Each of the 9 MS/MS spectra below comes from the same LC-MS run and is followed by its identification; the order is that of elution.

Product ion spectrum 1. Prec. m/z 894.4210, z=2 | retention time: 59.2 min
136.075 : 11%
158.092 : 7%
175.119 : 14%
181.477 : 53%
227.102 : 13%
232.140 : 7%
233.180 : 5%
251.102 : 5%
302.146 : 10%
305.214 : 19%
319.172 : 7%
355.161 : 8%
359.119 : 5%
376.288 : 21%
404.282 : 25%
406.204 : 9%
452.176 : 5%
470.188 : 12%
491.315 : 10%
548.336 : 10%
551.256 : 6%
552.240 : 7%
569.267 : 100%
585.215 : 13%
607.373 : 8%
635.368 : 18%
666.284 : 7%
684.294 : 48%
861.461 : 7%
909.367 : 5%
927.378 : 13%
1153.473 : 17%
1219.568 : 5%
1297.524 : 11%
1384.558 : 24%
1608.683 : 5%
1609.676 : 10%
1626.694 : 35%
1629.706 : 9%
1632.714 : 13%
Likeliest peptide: (+304.21)-VSGSPEQDDYSSGR (99%)
Error: -1.1 ppm
Measured neutral mass: 1786.827 Da
Fragment assignments: immonium Y 136.075, y1-NH3 158.092, y1 175.119, int. PE 227.102, y2 232.140, int. YS 251.102, y3-NH3 302.146, intact tag 305.214, y3 319.172, int. PEQ 355.161, int. QDD 359.119, a1 376.288, b1 404.282, y4 406.204, int. PEQD 470.188, b2 491.315, b3 548.336, y5-H2O 551.256, y5-NH3 552.240, y5 569.267, int. PEQDD 585.215, a4 607.373, b4 635.368, y6-H2O 666.284, y6 684.294, b6 861.461, y8-H2O 909.367, y8 927.378, y10 1153.473, b9 1219.568, y12 1297.524, y13 1384.558

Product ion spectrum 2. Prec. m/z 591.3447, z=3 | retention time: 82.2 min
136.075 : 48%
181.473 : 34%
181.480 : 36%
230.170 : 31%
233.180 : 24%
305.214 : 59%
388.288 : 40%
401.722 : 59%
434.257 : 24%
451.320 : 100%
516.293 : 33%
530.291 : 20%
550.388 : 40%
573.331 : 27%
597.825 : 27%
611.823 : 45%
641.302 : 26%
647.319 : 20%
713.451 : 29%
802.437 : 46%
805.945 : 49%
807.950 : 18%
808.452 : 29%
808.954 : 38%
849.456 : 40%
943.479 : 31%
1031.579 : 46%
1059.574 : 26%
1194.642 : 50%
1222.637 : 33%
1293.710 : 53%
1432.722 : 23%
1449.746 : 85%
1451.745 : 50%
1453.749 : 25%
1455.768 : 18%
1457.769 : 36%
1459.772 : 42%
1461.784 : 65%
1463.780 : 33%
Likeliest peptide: (+304.21)-ERPDTGVYVK(+304.21) (99%)
Error: -0.1 ppm
Measured neutral mass: 1771.012 Da
Fragment assignments: immonium Y 136.075, intact tag 305.214, b4++ 401.722, b1 434.257, y1 451.320, b7++ 530.291, y2 550.388, b2-NH3 573.331, b8++ 611.823, y3 713.451, b4 802.437, b6-NH3 943.479, a7 1031.579, b7 1059.574, a8 1194.642, b8 1222.637

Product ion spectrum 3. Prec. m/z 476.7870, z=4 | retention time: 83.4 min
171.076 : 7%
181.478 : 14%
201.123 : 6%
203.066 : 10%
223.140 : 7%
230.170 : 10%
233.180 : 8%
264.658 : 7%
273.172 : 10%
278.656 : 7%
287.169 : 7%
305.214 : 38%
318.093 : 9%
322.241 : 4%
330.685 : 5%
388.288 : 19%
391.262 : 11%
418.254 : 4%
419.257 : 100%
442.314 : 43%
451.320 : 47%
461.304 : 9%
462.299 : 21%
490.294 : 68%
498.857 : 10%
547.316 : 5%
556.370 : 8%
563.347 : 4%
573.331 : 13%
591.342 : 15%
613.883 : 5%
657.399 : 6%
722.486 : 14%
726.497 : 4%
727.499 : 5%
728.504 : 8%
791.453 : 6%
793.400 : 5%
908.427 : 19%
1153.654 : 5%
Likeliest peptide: (+304.21)-NATSDDIK(+304.21)K(+304.21) (99%)
Error: -0.4 ppm
Measured neutral mass: 1903.119 Da
Fragment assignments: int. SD 203.066, intact tag 305.214, int. SDD 318.093, a1 391.262, b1 419.257, y2++ 442.314, y1 451.320, a2 462.299, b2 490.294, y3++ 498.857, y4++ 556.370, a3 563.347, b3-H2O 573.331, b3 591.342, y5++ 613.883, y6++ 657.399, b5 793.400, b6 908.427

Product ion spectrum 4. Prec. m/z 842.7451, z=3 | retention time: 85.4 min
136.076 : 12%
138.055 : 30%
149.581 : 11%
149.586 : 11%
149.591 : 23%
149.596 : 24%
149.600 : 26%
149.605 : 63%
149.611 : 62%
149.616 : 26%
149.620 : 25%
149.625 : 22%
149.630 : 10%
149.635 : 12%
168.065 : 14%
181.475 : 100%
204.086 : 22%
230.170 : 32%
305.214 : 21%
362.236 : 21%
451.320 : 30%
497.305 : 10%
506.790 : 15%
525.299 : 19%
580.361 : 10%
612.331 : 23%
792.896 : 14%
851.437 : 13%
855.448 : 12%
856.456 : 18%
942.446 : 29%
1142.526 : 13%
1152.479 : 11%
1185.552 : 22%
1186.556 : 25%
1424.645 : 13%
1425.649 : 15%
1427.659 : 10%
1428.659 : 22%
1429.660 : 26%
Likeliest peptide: (+304.21)-GYSSQDAEEQDREFEK(+304.21) (99%)
Error: -1.3 ppm
Measured neutral mass: 2525.213 Da
Fragment assignments: immonium Y 136.076, intact tag 305.214, b1 362.236, y1 451.320, a2 497.305, y5++ 506.790, b2 525.299, y2 580.361, b3 612.331, y10++ 792.896, b6 942.446, b8 1142.526

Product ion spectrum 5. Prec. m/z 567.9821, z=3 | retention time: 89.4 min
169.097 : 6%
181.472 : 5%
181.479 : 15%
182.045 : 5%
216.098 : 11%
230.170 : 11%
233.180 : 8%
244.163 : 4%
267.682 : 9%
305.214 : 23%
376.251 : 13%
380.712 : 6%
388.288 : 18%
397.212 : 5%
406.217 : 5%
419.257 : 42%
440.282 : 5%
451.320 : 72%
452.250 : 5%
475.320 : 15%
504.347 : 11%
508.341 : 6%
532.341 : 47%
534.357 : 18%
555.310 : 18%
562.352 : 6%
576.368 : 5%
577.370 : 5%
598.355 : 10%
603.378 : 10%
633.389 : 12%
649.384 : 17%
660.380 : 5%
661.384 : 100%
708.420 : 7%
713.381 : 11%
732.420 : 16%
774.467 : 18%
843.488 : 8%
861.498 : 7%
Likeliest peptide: (+304.21)-NLELSQDM(+15.99)K(+304.21) (99%)
Error: -1.1 ppm
Measured neutral mass: 1700.924 Da
Fragment assignments: int. SQ 216.098, intact tag 305.214, b1 419.257, y1 451.320, a2 504.347, b2 532.341, y2-CH4SO 534.357, y2 598.355, a3 633.389, y3-CH4SO 649.384, b3 661.384, y3 713.381, b4 774.467, b5-H2O 843.488, b5 861.498

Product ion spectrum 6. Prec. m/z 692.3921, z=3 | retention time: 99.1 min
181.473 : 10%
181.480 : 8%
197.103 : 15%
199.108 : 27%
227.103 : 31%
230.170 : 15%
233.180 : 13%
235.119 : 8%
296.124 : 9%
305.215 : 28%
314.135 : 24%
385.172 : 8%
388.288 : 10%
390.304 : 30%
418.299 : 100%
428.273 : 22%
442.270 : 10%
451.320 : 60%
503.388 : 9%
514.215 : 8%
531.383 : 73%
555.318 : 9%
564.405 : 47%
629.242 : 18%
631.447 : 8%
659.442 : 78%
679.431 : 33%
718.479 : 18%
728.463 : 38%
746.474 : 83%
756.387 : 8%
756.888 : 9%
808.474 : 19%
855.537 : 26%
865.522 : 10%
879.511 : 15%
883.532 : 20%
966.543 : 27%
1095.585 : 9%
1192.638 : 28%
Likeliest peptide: (+304.21)-LIQSHPESAEDLK(+304.21) (99%)
Error: -0.5 ppm
Measured neutral mass: 2074.154 Da
Fragment assignments: int. PE-CO 199.108, int. PE 227.103, int. HP 235.119, int. PES-H2O 296.124, intact tag 305.215, int. PES 314.135, int. PESA 385.172, a1 390.304, b1 418.299, b5++ 442.270, y1 451.320, a2 503.388, int. PESAE 514.215, b2 531.383, b7++ 555.318, y2 564.405, int. PESAED 629.242, a3 631.447, b3 659.442, y3 679.431, a4 718.479, b4-H2O 728.463, b4 746.474, b11++ 756.387, b11++ iso1 756.888, y4 808.474, a5 855.537, b5-H2O 865.522, y5 879.511, b5 883.532, y6 966.543, y7 1095.585, y8 1192.638

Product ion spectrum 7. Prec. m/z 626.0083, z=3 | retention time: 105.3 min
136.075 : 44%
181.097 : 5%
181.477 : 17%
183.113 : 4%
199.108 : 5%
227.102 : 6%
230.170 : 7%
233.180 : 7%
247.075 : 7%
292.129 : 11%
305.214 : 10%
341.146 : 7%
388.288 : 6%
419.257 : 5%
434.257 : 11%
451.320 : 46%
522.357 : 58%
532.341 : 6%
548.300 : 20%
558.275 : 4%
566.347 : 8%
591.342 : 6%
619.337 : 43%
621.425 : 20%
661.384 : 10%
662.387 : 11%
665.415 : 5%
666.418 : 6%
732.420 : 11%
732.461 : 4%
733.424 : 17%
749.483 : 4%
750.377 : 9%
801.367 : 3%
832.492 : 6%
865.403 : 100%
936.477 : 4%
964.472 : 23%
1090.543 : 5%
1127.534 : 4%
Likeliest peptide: (+304.21)-ENAMDVYQVAK(+304.21) (99%)
Error: -1.4 ppm
Measured neutral mass: 1875.003 Da
Fragment assignments: immonium Y 136.075, int. MD 247.075, int. YQ 292.129, intact tag 305.214, b1 434.257, y1 451.320, y2 522.357, b2 548.300, a3 591.342, b3 619.337, y3 621.425, y4-NH3 732.461, y4 749.483, b4 750.377, b5 865.403, a6 936.477, b6 964.472, b7 1127.534

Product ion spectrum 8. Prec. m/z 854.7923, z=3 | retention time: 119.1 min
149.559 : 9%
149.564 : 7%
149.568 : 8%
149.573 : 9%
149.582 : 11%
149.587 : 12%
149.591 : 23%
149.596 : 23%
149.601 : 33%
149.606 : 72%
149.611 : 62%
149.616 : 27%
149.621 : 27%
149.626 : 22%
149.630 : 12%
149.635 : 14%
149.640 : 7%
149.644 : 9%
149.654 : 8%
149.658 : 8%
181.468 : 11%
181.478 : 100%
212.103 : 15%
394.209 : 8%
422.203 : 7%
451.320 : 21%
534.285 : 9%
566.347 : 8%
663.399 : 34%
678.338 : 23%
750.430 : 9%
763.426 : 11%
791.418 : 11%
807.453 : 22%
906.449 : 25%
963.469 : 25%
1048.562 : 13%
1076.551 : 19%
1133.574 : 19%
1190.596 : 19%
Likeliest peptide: (+304.21)-GGDSGLDGLGGPNIQLGSPDK(+304.21) (99%)
Error: -1.2 ppm
Measured neutral mass: 2561.355 Da
Fragment assignments: int. GGP 212.103, y1 451.320, b3 534.285, y2 566.347, y3 663.399, b5 678.338, y4 750.430, a6 763.426, b6 791.418, y5 807.453, b7 906.449, b8 963.469, a9 1048.562, b9 1076.551, b10 1133.574, b11 1190.596

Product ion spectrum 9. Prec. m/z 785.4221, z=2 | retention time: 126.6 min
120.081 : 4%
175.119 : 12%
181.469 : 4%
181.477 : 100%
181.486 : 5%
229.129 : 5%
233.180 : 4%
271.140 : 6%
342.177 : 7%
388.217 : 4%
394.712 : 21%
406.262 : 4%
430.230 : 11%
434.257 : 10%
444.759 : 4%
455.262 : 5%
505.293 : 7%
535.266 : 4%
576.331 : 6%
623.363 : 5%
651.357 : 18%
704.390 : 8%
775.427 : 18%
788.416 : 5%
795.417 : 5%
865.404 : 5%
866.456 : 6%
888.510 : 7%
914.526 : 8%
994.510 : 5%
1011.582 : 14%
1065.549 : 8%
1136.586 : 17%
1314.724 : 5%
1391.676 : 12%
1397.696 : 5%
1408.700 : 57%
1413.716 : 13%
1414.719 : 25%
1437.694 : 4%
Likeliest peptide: (+304.21)-EAAQAIFASMAR (99%)
Error: -0.6 ppm
Measured neutral mass: 1568.830 Da
Fragment assignments: immonium F 120.081, y1 175.119, y2-NH3 229.129, int. AAQ 271.140, int. AAQA 342.177, a1 406.262, b1 434.257, b2 505.293, y5 535.266, b3 576.331, b4 704.390, b5 775.427, y7 795.417, y8 866.456, b6 888.510, y9 994.510, y10 1065.549, y11 1136.586

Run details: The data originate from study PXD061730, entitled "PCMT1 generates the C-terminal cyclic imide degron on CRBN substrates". Organisms in this study: Homo sapiens and Mus musculus. Recorded for this sample: run type: fraction series; material: hippocampus; tmt channels: wild type and Crbn knockout mice (4 each); fraction: 4. The digesting enzyme was trypsin. Instrument = Orbitrap Eclipse; fragmentation = HCD.